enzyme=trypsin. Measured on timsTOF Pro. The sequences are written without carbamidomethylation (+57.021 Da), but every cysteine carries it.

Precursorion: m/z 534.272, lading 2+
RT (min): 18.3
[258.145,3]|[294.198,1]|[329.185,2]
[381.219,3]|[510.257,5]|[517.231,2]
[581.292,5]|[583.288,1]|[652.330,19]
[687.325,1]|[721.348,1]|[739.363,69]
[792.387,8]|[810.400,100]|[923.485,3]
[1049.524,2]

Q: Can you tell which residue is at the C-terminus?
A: Lysine (K)

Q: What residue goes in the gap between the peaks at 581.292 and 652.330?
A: The interval measures 71.038 and matches alanine (A), residue mass 71.037.

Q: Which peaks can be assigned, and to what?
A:
- y4, 510.257
- y5 +A, 581.292
- y6 +A, 652.330
- y7 +S, 739.363
- y8 +A, 810.400
- y9 +I, 923.485
- b3 +SGI, 258.145
- b4 +A, 329.185
- b8, 687.325
- y7-H2O, 721.348
- y8-H2O, 792.387

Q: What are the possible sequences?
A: SGIASAAESFK 99%

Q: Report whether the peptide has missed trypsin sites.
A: Missed cleavages: none.

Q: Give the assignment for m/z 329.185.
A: m/z 329.185 is b4: the first 4 residues (SGIA), charge 1+.